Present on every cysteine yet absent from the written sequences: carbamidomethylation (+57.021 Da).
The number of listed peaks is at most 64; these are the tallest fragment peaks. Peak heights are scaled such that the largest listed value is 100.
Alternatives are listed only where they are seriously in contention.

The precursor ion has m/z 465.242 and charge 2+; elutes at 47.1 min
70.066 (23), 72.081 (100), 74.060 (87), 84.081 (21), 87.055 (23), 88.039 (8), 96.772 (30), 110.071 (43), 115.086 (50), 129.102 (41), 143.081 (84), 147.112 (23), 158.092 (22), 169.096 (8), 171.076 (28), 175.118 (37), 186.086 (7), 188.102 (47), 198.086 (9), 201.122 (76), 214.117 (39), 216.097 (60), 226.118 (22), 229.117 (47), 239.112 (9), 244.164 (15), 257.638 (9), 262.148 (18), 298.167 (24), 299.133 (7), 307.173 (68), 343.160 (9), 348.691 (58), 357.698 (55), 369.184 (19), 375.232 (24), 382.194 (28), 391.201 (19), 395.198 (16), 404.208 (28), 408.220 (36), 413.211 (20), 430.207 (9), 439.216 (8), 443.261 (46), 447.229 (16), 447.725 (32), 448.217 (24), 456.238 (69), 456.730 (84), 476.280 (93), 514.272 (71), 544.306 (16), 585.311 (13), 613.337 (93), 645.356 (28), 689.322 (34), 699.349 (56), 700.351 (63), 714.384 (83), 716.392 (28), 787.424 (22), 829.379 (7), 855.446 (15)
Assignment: NTTHTLSR
Probability correct: 99%
Modified residues: none; Calculated mass: 928.4726 Da; Order not fixed by the main ion series: none
What each peak is: immonium T = 74.060, a1 = 87.055, immonium H = 110.071, y1-NH3 = 158.092, y1 = 175.118, a2 = 188.102, b2-H2O = 198.086, int LS = 201.122, b2 = 216.097, int TH = 239.112, y2 = 262.148, y5-H2O 2+ = 298.167, b3-H2O = 299.133, y5 2+ = 307.173, y6-H2O 2+ = 348.691, y6 2+ = 357.698, b7-H2O 2+ = 369.184, y3 = 375.232, y7 2+ = 408.220, p-H2O 2+ = 456.238, p-NH3 2+ = 456.730, y4 = 476.280, y5 = 613.337, y6 = 714.384
Apparently also in the isolation window: AAAATTPQAK/2 at m/z 465.26, with b2 = 143.081, y1 = 147.112, b3 = 214.117, y4 = 443.261, y5 = 544.306, y6 = 645.356, y7 = 716.392, y8 = 787.424

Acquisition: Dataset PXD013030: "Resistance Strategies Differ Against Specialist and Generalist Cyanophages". The sample: organism: Synechococcus; treatment: cyanophage infection. The protease used was trypsin. The instrument in this experiment was Q Exactive; ions were fragmented by HCD.